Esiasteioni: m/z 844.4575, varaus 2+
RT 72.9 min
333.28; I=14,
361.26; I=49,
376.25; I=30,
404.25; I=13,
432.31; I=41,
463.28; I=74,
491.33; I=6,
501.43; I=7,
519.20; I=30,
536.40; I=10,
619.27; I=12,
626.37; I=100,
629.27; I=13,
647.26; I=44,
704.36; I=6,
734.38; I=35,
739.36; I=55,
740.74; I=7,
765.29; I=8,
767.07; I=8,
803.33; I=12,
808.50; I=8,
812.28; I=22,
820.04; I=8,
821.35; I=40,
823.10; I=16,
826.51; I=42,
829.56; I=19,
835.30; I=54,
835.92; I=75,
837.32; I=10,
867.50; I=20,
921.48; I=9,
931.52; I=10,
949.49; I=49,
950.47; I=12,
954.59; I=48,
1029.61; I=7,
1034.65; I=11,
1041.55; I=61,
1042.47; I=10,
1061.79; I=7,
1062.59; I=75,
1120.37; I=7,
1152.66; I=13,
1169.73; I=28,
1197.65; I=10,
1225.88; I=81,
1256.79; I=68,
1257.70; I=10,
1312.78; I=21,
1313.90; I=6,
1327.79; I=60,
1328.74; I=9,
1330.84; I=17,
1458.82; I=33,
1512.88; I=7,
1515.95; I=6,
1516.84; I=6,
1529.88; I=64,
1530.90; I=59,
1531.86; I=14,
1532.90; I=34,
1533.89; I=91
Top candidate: (+229.16)-MASQSSQLYSK(+229.16)
Confidence in the match: very strong
Could also be: none in contention
Modifications: a TMT 6/10/11-plex tag on the N-terminus and a TMT 6/10/11-plex tag on K11; Calculated monoisotopic mass: 1686.9017 Da; Error: -0.7 ppm; Intensity explained: 64%; Bond coverage: 10 of 10; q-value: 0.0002; From protein: NAD(P) transhydrogenase, mitochondrial (PAPYR_8461, B0F474); Protein's organism: Paratrimastix pyriformis; Order not fixed by the main ion series: none
Fragment matches: 626.37 y3+; 1062.59 b8+; 835.92 p-H2O++; 463.28 y2+; 1256.79 y9+; 1041.55 y7+; 1327.79 y10+; 739.36 y4+; 949.49 b7+; 361.26 b1+; 954.59 y6+; 647.26 b4+; 432.31 b2+; 821.35 b6+; 734.38 b5+; 519.20 b3+; 376.25 y1+; 1169.73 y8+; 1312.78 b10+; 867.50 y5+; 333.28 a1+; 1152.66 y8-NH3+; 629.27 b4-H2O+; 404.25 a2+; 950.47 b7+ iso1; 619.27 a4+; 803.33 b6-H2O+; 931.52 b7-H2O+; 1257.70 y9+ iso1; 1197.65 a9+; 1042.47 y7+ iso1; 921.48 a7+; 1328.74 y10+ iso1; 501.43 b3-H2O+; 491.33 a3+; 1313.90 b10+ iso1

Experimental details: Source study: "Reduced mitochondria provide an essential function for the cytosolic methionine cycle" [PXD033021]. In terms of species, the sample is from Paratrimastix pyriformis. Experimental condition: material: cells; tmt channels: differential centrifugation subcellular fractions (LOPIT). Proteins were digested with trypsin. The instrument was Orbitrap Fusion, and the fragmentation method was CID. Fragment tolerance: 0.5 m/z.